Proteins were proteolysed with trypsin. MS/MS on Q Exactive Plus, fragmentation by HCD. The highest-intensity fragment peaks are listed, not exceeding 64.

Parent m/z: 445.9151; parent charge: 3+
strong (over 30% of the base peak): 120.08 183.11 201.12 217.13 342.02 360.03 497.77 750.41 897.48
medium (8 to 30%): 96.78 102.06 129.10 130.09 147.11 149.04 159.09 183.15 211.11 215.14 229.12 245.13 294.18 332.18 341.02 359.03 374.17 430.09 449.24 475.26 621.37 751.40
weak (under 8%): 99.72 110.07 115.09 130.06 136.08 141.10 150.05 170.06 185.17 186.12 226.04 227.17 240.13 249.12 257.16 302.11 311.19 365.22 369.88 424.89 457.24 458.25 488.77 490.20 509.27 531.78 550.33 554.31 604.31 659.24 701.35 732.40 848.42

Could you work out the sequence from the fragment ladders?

The precursor ion (m/z 445.9151, charge 3+) has a neutral mass of 1334.723 Da.

The y series goes from the C-terminus, and its starting value is water plus a proton (19.018):
y1 147.11: +128.09 = K
y2 294.18: +147.07 = F
y3 365.22: +71.04 = A
y4 550.33: +185.11 = K(+57.02)
y5 621.37: +71.04 = A
y6 750.41: +129.04 = E
y7 897.48: +147.07 = F
Difference between MH+ and the last y ion: 438.25 = residues left unassigned

Together the steps give [438.25]FEAK[+57.0215]AFK, with each open stretch written as its mass.

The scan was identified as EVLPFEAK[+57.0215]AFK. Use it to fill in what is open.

438.25 = EVLP (calculated 438.248)
Whole peptide: calculated 1334.723 Da, measured 1334.723.

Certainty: highly likely, 90%
Explained peaks: 102.06 -> a_1; 120.08 -> imm F; 129.10 -> y_1-H2O; 130.09 -> y_1-NH3; 147.11 -> y_1; 183.11 -> y_3²⁺; 201.12 -> a_2; 211.11 -> b_2-H2O; 217.13 -> internal PF-CO; 229.12 -> b_2; 245.13 -> internal PF; 257.16 -> internal AK[+57.0215]; 294.18 -> y_2; 311.19 -> y_5²⁺; 332.18 -> y_8³⁺; 365.22 -> y_3; 369.88 -> y_9³⁺; 374.17 -> internal PFE; 449.24 -> y_7²⁺; 457.24 -> internal EAK[+57.0215]A; 475.26 -> internal AK[+57.0215]AF; 488.77 -> y_8-H2O²⁺; 497.77 -> y_8²⁺; 550.33 -> y_4; 554.31 -> y_9²⁺; 621.37 -> y_5; 732.40 -> y_6-H2O; 750.41 -> y_6; 897.48 -> y_7